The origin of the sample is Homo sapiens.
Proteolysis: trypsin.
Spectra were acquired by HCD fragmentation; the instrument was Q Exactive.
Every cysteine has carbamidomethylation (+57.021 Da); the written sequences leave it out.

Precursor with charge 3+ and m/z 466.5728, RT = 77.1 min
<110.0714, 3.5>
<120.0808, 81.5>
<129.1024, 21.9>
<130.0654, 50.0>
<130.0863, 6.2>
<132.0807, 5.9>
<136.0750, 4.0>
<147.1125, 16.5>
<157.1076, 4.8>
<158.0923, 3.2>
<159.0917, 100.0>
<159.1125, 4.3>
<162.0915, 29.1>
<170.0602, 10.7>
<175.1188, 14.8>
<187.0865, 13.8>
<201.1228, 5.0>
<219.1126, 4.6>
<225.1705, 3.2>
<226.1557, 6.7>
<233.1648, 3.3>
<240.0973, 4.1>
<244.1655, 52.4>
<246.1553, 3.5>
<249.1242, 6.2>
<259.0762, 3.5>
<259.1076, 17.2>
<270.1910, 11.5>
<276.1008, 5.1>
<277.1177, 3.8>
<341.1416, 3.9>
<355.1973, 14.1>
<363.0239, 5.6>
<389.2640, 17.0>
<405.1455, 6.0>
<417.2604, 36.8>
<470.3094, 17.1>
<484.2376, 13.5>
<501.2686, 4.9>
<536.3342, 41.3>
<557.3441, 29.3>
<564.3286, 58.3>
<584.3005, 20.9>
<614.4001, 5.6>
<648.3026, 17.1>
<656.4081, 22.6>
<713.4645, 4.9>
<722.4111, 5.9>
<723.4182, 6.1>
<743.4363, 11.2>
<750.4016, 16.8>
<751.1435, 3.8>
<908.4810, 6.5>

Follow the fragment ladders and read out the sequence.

The neutral mass is 1396.697 Da for the 3+ precursor at m/z 466.5728.

y series (read from the C-terminus; start 19.018, water plus a proton):
y1 147.1125: +128.0947 = K
y2 244.1655: +97.0530 = P
y4 501.2686: +257.1031 = a gap that could be A + W, or C(+57.02) + P, or E + Q
y5 648.3026: +147.0340 = M(+15.99)
The whole peptide (MH+) lies 749.40 above the last y ion, matching an open gap

For the b series, read from the N-terminus and start from a proton (1.007):
b2 270.1910: +269.1837 = a gap that could be L/I + R
b3 417.2604: +147.0694 = F
b4 564.3286: +147.0682 = F
b5 750.4016: +186.0730 = W

These steps get as far as (269.1837 Da)FFWM[+15.9949](257.1031 Da)PK, leaving the gaps open.

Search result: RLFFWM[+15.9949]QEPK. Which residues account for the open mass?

269.1837 = RL (calculated 269.185)
257.1031 = QE (calculated 257.101)
Its calculated mass is 1396.696 Da, and the precursor gives 1396.697.

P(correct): 0.99
Peaks accounted for: 147.1125 (y1+); 244.1655 (y2+); 501.2686 (y4+); 648.3026 (y5+); 270.1910 (b2+); 417.2604 (b3+); 564.3286 (b4+); 750.4016 (b5+); 129.1024 (y1-H2O+); 130.0863 (y1-NH3+); 226.1557 (y2-H2O+); 355.1973 (y3-H2O+); 484.2376 (y4-NH3+); 584.3005 (y5-CH4SO+); 389.2640 (a3+); 536.3342 (a4+); 722.4111 (a5+); 276.1008 (int M[+15.9949]Q); 405.1455 (int M[+15.9949]QE); 120.0808 (imm. F); 159.0917 (imm. W)